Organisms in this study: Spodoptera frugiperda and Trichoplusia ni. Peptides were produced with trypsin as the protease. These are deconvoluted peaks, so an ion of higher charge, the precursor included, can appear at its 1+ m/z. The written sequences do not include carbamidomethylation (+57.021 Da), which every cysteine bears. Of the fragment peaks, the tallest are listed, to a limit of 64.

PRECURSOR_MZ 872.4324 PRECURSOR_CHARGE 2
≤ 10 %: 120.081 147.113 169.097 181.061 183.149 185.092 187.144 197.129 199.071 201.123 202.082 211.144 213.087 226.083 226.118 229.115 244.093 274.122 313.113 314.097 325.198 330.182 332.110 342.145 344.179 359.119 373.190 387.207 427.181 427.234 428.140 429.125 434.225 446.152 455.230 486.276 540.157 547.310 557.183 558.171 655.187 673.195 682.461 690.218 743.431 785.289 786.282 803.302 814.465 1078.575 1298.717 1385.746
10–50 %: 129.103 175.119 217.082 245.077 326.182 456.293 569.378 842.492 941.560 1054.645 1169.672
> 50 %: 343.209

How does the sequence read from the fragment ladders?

At charge 2+, a precursor m/z of 872.4324 gives a neutral mass of 1742.850 Da.

y ions read from the C-terminal end; the starting point is water plus a proton (19.018):
y1 175.119: +156.101 = R
y3 343.209: +168.090 = a gap that could be A + P
y4 456.293: +113.084 = L/I
y5 569.378: +113.085 = L/I
y6 682.461: +113.083 = L/I
y7 842.492: +160.031 = C(+57.02)
y8 941.560: +99.068 = V
y9 1054.645: +113.085 = L/I
y10 1169.672: +115.027 = D
y11 1298.717: +129.045 = E
y12 1385.746: +87.029 = S
From the final y ion to the whole peptide (MH+): 358.11 = residues not identified by this step

The b series is read from the N-terminus and starts from a proton (1.007):
b2 245.077: +244.070 = a gap that could be D + E, or M(+15.99) + P
b3 359.119: +114.042 = N
b4 446.152: +87.033 = S
b6 690.218: +244.066 = a gap that could be D + E
b7 803.302: +113.084 = L/I

Partial sequence: (244.070 Da)NSEDLVCLLL(168.090 Da)R. Any L could be I.

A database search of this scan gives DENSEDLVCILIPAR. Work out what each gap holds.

The gap of 244.070 is DE, calculated 244.070.
The gap of 168.090 is PA, calculated 168.090.
Its calculated mass is 1742.851 Da, and the precursor gives 1742.850.

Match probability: 99%
Annotated peaks:
169.097  int. PA
175.119  y1
183.149  int. IP-28
202.082  int. NS
211.144  int. IP
217.082  a2
226.083  int. EN-18
244.093  int. EN
245.077  b2
274.122  int. CI
314.097  int. SED-18
325.198  y3-18
326.182  y3-17
332.110  int. SED
343.209  y3
359.119  b3
373.190  int. LVC
387.207  int. CIL
428.140  b4-18
429.125  b4-17
446.152  b4
456.293  y4
486.276  int. LVCI
557.183  b5-18
558.171  b5-17
569.378  y5
673.195  b6-17
682.461  y6
690.218  b6
785.289  b7-18
786.282  b7-17
803.302  b7
842.492  y7
941.560  y8
1054.645  y9
1169.672  y10
1298.717  y11
1385.746  y12